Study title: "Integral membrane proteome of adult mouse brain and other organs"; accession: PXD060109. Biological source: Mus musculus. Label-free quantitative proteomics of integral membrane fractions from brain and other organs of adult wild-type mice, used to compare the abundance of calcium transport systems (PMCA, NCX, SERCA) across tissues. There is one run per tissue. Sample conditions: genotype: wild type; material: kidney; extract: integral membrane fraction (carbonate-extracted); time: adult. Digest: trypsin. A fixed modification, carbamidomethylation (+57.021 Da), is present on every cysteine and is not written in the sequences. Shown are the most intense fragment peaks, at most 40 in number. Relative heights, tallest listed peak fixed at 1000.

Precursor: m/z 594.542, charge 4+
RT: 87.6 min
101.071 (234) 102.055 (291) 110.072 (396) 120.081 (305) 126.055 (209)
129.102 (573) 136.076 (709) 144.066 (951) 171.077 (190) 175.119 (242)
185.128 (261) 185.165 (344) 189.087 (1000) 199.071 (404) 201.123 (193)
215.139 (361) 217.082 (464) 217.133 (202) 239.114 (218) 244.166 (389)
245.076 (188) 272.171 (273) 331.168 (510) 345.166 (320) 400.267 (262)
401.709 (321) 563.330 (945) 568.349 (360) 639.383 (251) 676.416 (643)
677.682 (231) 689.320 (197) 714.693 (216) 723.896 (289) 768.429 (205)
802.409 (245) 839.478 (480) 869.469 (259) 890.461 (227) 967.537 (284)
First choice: DTEDMVTHHTLQQYLYKPR
Posterior probability: 99%
PTMs: none
Elemental formula: C104H159N29O33S
Theoretical neutral mass: 2374.1376 Da
Protein: Sodium/hydrogen exchanger 3 (Slc9a3, G3X939)
Neutral mass: 2374.139 Da
Fragment annotation: {"101.071": "Imm-Q", "102.055": "Imm-E", "110.072": "Imm-H", "136.076": "Imm-Y", "175.119": "y1", "189.087": "a2", "199.071": "b2-H2O", "201.123": "internal VT", "215.139": "internal TL", "217.082": "b2", "239.114": "internal TH", "245.076": "internal ED", "272.171": "y2", "400.267": "y3", "563.330": "y4", "676.416": "y5", "723.896": "y11^2", "839.478": "y6", "967.537": "y7"}